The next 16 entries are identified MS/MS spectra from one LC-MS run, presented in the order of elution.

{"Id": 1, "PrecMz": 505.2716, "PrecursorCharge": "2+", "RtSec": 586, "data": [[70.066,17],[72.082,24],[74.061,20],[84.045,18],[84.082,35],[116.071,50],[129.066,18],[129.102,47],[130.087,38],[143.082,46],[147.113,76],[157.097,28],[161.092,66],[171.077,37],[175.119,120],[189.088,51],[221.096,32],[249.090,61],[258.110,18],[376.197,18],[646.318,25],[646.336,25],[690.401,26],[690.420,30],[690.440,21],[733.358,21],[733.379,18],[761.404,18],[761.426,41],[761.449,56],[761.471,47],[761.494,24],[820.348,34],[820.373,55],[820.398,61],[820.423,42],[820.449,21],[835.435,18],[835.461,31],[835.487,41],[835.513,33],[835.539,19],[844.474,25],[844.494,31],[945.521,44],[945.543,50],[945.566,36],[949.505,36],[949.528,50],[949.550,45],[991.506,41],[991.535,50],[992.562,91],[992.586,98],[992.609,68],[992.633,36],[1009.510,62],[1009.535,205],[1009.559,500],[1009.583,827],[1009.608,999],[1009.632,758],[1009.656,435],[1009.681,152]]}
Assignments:
mz,ion
147.113,y1
690.420,y7
761.449,y8
249.090,b2
129.102,y1-H2O
130.087,y1-NH3
844.494,y9-H2O
221.096,a2
1009.535,precursor
72.082,V immonium
74.061,T immonium
84.082,K-NH3 immonium
Best match: M(ox)TAGKTGTVK (0.90)
PTMs: oxidation on M1
Precursor error: +1.3 ppm
Protein match: Propionyl-CoA carboxylase alpha chain, mitochondrial (PCCA, P05165)
Location: 699-708
Species: Homo sapiens

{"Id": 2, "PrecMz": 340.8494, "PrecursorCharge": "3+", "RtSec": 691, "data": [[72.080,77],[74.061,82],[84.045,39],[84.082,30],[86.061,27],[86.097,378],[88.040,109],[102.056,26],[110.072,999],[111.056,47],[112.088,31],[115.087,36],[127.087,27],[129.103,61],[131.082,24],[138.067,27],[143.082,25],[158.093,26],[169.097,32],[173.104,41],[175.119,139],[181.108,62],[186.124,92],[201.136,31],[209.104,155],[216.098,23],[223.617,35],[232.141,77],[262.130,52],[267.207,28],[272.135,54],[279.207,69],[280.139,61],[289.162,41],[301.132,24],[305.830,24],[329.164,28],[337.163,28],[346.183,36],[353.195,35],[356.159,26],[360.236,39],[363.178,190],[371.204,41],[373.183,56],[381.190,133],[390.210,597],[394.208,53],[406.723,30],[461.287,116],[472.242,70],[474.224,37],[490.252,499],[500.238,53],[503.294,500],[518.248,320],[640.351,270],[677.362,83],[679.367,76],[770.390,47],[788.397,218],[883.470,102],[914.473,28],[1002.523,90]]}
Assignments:
mz,ion
175.119,y1
289.162,y2
390.210,y3
503.294,y4
640.351,y5
371.204,y6^2
406.723,y7^2
883.470,y8
209.104,b2
280.139,b3
381.190,b4
518.248,b5
158.093,y1-NH3
272.135,y2-NH3
373.183,y3-NH3
262.130,b3-H2O
363.178,b4-H2O
500.238,b5-H2O
181.108,a2
353.195,a4
490.252,a5
115.087,internal AA-CO
143.082,internal AA
216.098,internal TN
74.061,T immonium
86.097,L/I immonium
110.072,H immonium
112.088,R-NH3 immonium
Best match: HAATHITNR (0.99)
PTMs: none
Precursor error: +0.3 ppm
Protein match: NEDD8 ultimate buster 1 (NUB1, Q9Y5A7)
Location: 406-414
Species: Homo sapiens

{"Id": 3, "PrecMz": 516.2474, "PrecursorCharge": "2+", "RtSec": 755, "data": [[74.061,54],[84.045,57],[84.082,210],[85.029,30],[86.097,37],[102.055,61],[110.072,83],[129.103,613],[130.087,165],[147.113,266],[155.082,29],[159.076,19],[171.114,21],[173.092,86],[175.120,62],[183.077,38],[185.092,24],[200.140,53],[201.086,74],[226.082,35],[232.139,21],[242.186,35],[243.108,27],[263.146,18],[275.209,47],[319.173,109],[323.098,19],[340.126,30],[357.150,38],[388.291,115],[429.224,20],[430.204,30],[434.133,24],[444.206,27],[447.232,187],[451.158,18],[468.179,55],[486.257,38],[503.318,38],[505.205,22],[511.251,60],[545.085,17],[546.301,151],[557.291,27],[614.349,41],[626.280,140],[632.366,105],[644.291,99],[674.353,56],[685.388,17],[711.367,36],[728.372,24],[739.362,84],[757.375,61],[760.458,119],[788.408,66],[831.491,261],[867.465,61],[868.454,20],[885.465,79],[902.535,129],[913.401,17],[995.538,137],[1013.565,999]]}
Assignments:
mz,ion
175.120,y1
232.139,y2
319.173,y3
447.232,y4
546.301,y5
674.353,y6
788.408,y7
429.224,y4-H2O
430.204,y4-NH3
226.082,b2-H2O
340.126,b3-H2O
468.179,b4-H2O
102.055,a1
84.045,E-H2O immonium
Best match: ENNQVQSGR (0.99)
PTMs: none
Precursor error: +1.0 ppm
Protein match: Squalene monooxygenase (SQLE, Q14534)
Location: 214-222
Species: Homo sapiens
Apparently also in the isolation window: EAAKEDLKK (2+, m/z 516.29): y1 147.113, b2 201.086, y2 275.209, y3 388.291, y4 503.318, y5 632.366, b6 644.291, b7 757.375, y6 760.458, y7 831.491, b8 885.465, y8 902.535

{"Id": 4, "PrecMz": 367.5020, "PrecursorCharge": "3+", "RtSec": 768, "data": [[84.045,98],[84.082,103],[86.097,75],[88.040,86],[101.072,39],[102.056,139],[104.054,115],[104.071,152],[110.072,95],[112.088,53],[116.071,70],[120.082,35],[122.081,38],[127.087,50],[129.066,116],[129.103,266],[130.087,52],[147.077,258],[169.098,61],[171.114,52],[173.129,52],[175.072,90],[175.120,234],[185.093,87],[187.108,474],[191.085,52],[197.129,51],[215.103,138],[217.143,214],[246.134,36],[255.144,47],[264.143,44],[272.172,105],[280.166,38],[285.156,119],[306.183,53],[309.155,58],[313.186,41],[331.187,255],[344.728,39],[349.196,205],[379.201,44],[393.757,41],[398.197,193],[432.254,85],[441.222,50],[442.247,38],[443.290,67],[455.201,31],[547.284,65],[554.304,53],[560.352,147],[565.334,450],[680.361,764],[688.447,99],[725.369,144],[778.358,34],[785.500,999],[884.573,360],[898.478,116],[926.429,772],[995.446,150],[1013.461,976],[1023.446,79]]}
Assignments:
mz,ion
175.120,y1
272.172,y2
565.334,y4
680.361,y5
398.197,y6^2
926.429,y7
1013.461,y8
175.072,b2
255.144,y2-NH3
778.358,y6-NH3
455.201,y7-NH3^2
995.446,y8-H2O
147.077,a2
88.040,D immonium
104.054,M immonium
110.072,H immonium
112.088,R-NH3 immonium
Best match: SSMDDRHPR (0.99)
PTMs: none
Precursor error: +1.2 ppm
Protein match: Ran-binding protein 10 (RANBP10, Q6VN20)
Location: 489-497
Species: Homo sapiens

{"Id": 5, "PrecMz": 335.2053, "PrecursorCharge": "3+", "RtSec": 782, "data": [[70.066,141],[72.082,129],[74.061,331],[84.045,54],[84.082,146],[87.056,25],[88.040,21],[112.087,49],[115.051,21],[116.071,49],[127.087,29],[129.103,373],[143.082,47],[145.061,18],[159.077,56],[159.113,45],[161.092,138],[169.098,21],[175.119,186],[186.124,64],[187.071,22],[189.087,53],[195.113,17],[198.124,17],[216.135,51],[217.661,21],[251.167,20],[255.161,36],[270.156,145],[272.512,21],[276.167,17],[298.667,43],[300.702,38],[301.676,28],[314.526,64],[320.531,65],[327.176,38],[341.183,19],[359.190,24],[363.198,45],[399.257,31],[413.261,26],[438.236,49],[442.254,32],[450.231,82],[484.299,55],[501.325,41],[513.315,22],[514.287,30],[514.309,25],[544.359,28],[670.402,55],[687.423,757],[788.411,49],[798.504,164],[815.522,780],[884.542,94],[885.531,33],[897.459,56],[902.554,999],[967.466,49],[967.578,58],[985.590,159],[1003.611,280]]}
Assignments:
mz,ion
175.119,y1
501.325,y4
251.167,y4^2
300.702,y5^2
687.423,y6
815.522,y7
272.512,y7^3
902.554,y8
189.087,b2
413.261,y3-NH3
484.299,y4-NH3
670.402,y6-NH3
798.504,y7-NH3
399.257,y7-H2O^2
884.542,y8-H2O
885.531,y8-NH3
74.061,a1
161.092,a2
198.124,internal SK-H2O
216.135,internal SK
72.082,V immonium
84.082,K-NH3 immonium
112.087,R-NH3 immonium
Best match: TSKSVAVRR (0.99)
PTMs: none
Precursor error: +0.6 ppm
Protein match: CLIP-associating protein 1 (CLASP1, Q7Z460)
Location: 454-462
Species: Homo sapiens

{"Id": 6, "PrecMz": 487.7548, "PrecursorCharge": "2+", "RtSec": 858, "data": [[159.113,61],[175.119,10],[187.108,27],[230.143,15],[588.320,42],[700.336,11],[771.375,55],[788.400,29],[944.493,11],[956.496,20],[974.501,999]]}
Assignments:
mz,ion
175.119,y1
230.143,y4^2
588.320,y5
788.400,y7
187.108,b2
700.336,y6-NH3
771.375,y7-NH3
159.113,a2
974.501,precursor
Best match: SVAEERAGR (0.99)
PTMs: none
Precursor error: +1.0 ppm
Protein match: Large ribosomal subunit protein eL15 (RPL15, P61313)
Location: 100-108
Species: Homo sapiens

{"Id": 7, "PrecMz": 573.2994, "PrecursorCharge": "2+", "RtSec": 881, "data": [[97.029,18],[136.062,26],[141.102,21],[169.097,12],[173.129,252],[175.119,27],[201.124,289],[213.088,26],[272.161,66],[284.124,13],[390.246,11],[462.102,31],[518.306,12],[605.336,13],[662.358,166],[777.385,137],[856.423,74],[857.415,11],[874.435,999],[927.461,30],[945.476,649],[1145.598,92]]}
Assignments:
mz,ion
175.119,y1
390.246,y3
518.306,y4
605.336,y5
662.358,y6
777.385,y7
874.435,y8
945.476,y9
201.124,b2
272.161,b3
856.423,y8-H2O
857.415,y8-NH3
927.461,y9-H2O
173.129,a2
1145.598,precursor
141.102,internal AP-CO
169.097,internal AP
213.088,internal PD
284.124,internal APD
Best match: TVAPDGSQSKR (0.99)
PTMs: none
Precursor error: +0.5 ppm
Protein match: Protein naked cuticle homolog 1 (NKD1, Q969G9)
Location: 186-196
Species: Homo sapiens

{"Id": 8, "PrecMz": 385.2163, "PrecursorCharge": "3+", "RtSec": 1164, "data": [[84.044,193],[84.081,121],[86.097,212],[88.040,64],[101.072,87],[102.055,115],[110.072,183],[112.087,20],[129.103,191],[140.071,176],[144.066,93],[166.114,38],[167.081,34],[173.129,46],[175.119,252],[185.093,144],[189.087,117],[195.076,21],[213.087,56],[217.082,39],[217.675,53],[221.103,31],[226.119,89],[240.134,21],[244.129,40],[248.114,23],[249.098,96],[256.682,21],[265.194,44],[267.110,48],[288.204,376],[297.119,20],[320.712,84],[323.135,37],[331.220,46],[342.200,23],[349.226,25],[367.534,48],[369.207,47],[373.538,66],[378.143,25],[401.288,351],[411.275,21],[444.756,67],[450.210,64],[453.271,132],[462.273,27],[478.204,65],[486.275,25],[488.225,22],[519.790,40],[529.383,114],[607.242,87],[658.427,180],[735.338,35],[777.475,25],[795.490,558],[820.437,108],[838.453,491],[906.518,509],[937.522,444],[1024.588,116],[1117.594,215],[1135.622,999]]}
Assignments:
mz,ion
175.119,y1
288.204,y2
401.288,y3
529.383,y4
265.194,y4^2
658.427,y5
795.490,y6
462.273,y7^2
1024.588,y8
342.200,y8^3
256.682,y4-NH3^2
320.712,y5-H2O^2
777.475,y6-H2O
906.518,y7-NH3
453.271,y7-H2O^2
213.087,b2-H2O
478.204,b4-H2O
607.242,b5-H2O
735.338,b6-H2O
102.055,a1
249.098,internal HE-H2O
267.110,internal HE
84.044,E-H2O immonium
84.081,K-NH3 immonium
86.097,L/I immonium
101.072,Q immonium
110.072,H immonium
112.087,R-NH3 immonium
Best match: ETQHEKILR (0.99)
PTMs: none
Precursor error: +1.7 ppm
Protein match: 26S proteasome non-ATPase regulatory subunit 1 (PSMD1, Q99460)
Location: 538-546
Species: Homo sapiens

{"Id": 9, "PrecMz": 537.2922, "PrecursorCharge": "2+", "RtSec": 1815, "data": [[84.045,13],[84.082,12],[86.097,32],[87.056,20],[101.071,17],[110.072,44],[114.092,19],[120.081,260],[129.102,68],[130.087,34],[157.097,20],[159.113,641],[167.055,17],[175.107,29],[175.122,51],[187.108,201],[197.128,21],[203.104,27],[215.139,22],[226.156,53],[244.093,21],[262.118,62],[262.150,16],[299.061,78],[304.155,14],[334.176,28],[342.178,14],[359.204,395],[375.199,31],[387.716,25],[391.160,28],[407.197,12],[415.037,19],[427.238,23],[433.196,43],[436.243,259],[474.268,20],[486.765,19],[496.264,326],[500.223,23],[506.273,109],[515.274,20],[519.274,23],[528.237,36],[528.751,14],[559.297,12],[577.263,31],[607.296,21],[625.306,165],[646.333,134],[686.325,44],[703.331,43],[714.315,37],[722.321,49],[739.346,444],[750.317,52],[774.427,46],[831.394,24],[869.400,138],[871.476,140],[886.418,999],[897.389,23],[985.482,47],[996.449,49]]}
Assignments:
mz,ion
175.122,y1
559.297,y4
646.333,y5
774.427,y6
387.716,y6^2
871.476,y7
436.243,y7^2
486.765,y8^2
203.104,b2
515.274,b5
427.238,y7-H2O^2
175.107,a2
84.082,K-NH3 immonium
Best match: TTPKSTWPR (0.90)
PTMs: none
Precursor error: +3.1 ppm
Protein match: Ribosome quality control complex subunit TCF25 (TCF25, Q9BQ70)
Location: 220-228
Species: Homo sapiens
Apparently also in the isolation window: SVFNEHPSR (2+, m/z 536.76): b2 187.108, y2 262.150, b3 334.176, y3 359.204, y4 496.264, b5 577.263, y5 625.306, b6 714.315, y6 739.346, y7 886.418, y8 985.482

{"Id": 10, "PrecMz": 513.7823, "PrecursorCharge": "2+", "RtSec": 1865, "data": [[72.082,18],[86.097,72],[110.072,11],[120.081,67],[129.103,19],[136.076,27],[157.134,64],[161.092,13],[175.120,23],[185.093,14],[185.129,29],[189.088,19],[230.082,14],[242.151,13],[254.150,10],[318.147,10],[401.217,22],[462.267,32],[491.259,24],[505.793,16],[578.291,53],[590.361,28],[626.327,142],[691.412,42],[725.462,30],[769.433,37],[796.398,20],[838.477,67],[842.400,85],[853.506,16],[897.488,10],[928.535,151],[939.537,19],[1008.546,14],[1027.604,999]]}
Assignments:
mz,ion
175.120,y1
462.267,y4
590.361,y5
691.412,y6
838.477,y7
939.537,y8
189.088,b2
318.147,b3-H2O
161.092,a2
86.097,L/I immonium
120.081,F immonium
Best match: STFTKSLSR (0.99)
PTMs: none
Precursor error: -0.5 ppm
Protein match: Plexin-A1 (PLXNA1, Q9UIW2)
Location: 1614-1622
Species: Homo sapiens

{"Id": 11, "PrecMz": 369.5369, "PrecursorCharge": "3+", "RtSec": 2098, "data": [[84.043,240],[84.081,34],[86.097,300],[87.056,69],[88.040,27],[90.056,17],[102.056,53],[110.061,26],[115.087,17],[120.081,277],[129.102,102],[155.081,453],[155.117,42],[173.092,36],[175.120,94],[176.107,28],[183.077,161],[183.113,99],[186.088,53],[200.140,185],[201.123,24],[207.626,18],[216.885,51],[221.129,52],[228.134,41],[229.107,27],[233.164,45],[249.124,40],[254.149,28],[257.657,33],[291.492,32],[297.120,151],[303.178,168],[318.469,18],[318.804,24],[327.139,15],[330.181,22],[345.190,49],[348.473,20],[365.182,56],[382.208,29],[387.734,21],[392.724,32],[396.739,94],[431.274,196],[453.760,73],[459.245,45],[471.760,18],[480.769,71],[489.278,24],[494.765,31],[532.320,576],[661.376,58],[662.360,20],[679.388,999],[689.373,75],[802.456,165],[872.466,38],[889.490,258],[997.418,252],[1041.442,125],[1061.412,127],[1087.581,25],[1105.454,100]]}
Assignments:
mz,ion
175.120,y1
303.178,y2
431.274,y3
532.320,y4
679.388,y5
396.739,y6^2
453.760,y7^2
489.278,y8^2
207.626,y3-NH3^2
257.657,y4-H2O^2
661.376,y5-H2O
662.360,y5-NH3
387.734,y6-H2O^2
889.490,y7-NH3
480.769,y8-NH3^2
183.077,b2-H2O
297.120,b3-H2O
102.056,a1
173.092,a2
186.088,internal AN
200.140,internal NI-CO
221.129,internal FT-CO
228.134,internal NI
249.124,internal FT
84.081,K-NH3 immonium
86.097,L/I immonium
87.056,N immonium
120.081,F immonium
Best match: EANIFTKQR (0.99)
PTMs: none
Precursor error: +0.8 ppm
Protein match: Serine/threonine-protein kinase RIO2 (RIOK2, Q9BVS4)
Location: 525-533
Species: Homo sapiens

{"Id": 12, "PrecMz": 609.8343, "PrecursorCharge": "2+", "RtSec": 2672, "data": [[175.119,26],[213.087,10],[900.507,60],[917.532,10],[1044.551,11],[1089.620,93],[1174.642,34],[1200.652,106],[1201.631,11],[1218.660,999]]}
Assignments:
mz,ion
175.119,y1
917.532,y7
1089.620,y9
1044.551,b9
900.507,y7-NH3
213.087,b2-H2O
1218.660,precursor
Best match: ETAPRTIFQR (0.90)
PTMs: none
Precursor error: +1.9 ppm
Protein match: Ataxin-10 (ATXN10, Q9UBB4)
Location: 40-49
Species: Homo sapiens

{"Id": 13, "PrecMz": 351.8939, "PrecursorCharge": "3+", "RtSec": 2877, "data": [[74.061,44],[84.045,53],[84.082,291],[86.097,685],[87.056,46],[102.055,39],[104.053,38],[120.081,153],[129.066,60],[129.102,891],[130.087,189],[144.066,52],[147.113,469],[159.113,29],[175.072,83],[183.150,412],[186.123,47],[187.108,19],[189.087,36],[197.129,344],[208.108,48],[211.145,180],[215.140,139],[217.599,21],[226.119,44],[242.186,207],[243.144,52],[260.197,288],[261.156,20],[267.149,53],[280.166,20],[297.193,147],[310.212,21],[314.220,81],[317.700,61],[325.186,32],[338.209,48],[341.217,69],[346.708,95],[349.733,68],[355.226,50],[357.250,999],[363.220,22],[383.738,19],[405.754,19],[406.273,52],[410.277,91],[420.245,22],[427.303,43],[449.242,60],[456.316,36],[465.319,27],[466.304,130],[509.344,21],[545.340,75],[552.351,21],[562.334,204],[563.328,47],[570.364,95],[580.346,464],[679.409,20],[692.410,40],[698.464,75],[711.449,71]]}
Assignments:
mz,ion
147.113,y1
74.061,y1^2
260.197,y2
357.250,y3
456.316,y4
570.364,y5
698.464,y6
349.733,y6^2
406.273,y7^2
129.102,y1-H2O
130.087,y1-NH3
242.186,y2-H2O
341.217,y6-NH3^2
338.209,b3-H2O
466.304,b4-H2O
580.346,b5-H2O
679.409,b6-H2O
102.055,a1
215.140,a2
183.150,internal PL-CO
197.129,internal VP
211.145,internal PL
243.144,internal KN
310.212,internal VPL
84.045,E-H2O immonium
84.082,K-NH3 immonium
86.097,L/I immonium
87.056,N immonium
Best match: EIIKNVPLK (0.99)
PTMs: none
Precursor error: +0.5 ppm

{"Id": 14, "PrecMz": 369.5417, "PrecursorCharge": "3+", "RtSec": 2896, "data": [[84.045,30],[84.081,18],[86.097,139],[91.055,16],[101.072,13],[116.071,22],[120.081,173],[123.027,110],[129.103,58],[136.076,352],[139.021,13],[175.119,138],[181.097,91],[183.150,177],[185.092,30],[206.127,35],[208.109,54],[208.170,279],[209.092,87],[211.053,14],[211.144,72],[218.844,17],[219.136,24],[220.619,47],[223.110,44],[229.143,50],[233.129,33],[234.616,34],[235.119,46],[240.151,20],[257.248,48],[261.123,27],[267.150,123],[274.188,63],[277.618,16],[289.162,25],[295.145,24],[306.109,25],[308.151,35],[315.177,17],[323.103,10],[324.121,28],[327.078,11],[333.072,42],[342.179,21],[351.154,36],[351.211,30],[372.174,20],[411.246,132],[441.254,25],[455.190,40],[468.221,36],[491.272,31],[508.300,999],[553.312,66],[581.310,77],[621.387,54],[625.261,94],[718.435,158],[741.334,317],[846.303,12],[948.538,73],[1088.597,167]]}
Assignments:
mz,ion
175.119,y1
274.188,y2
411.246,y3
206.127,y3^2
508.300,y4
621.387,y5
718.435,y6
240.151,y6^3
441.254,y7^2
491.272,y4-NH3
351.211,y6-NH3^2
208.109,b2-H2O
209.092,b2-NH3
468.221,b4-H2O
581.310,b5-H2O
101.072,a1
183.150,internal PL-CO
211.144,internal PL
233.129,internal PY-CO
235.119,internal PH
261.123,internal PY
84.045,Q-NH3 immonium
86.097,L/I immonium
136.076,Y immonium
Best match: QPYPLPHVR (0.99)
PTMs: none
Precursor error: +0.0 ppm
Protein match: Dual specificity protein kinase CLK3 (CLK3, P49761)
Location: 253-261
Species: Homo sapiens

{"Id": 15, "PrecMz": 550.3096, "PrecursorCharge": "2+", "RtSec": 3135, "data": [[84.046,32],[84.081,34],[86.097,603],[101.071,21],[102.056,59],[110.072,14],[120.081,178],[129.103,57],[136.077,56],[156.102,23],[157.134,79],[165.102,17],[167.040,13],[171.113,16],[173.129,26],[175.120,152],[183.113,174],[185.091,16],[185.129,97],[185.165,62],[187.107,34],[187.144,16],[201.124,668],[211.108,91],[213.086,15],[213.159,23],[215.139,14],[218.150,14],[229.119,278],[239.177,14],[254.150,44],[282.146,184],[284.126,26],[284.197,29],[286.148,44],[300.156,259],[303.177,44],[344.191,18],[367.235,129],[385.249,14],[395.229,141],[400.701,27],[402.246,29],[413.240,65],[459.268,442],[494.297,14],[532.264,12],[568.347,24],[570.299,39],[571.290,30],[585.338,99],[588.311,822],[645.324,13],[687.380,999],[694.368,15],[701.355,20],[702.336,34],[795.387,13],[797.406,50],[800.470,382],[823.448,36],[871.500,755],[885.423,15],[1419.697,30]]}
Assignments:
mz,ion
175.120,y1
303.177,y2
402.246,y3
459.268,y4
588.311,y5
687.380,y6
344.191,y6^2
800.470,y7
871.500,y8
229.119,b2
300.156,b3
413.240,b4
286.148,y2-NH3
570.299,y5-H2O
211.108,b2-H2O
282.146,b3-H2O
395.229,b4-H2O
494.297,b5-H2O
102.056,a1
201.124,a2
157.134,internal AL-CO
171.113,internal VA
185.129,internal AL
185.165,internal LV-CO
213.159,internal LV
284.197,internal VAL
84.046,E-H2O immonium
86.097,L/I immonium
101.071,Q immonium
Best match: EVALVEGVQR (0.99)
PTMs: none
Precursor error: +1.2 ppm
Protein match: Phospholipid-transporting ATPase IH (ATP11A, P98196)
Location: 511-520
Species: Homo sapiens

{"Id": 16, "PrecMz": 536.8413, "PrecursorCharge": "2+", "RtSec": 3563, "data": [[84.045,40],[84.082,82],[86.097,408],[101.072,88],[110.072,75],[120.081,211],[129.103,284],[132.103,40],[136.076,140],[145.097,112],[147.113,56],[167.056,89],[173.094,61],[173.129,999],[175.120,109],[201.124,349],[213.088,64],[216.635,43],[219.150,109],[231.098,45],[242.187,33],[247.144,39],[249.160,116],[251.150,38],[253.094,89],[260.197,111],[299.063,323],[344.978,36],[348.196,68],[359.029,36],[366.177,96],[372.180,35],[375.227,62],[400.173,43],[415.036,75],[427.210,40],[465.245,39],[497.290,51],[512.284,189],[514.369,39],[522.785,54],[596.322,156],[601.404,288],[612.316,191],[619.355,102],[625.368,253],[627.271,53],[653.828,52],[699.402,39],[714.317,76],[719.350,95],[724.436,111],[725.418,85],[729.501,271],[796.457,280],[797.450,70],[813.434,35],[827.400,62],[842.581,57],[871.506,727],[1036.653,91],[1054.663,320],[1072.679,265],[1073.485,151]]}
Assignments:
mz,ion
175.120,y1
514.369,y4
601.404,y5
729.501,y6
842.581,y7
231.098,b2
213.088,b2-H2O
1072.679,precursor
84.045,E-H2O immonium
84.082,K-NH3 immonium
86.097,L/I immonium
Best match: ETIKSLLIR (0.90)
PTMs: none
Precursor error: +2.7 ppm
Protein match: Lipid droplet-associated hydrolase (LDAH, Q9H6V9)
Location: 203-211
Species: Homo sapiens

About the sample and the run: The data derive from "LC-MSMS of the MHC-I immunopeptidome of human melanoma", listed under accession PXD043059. The sample was obtained from Homo sapiens. Experimental condition: extract: MHC class I immunoprecipitated peptides. Digestion protocol: none (no protease). MS/MS acquired on orbitrap.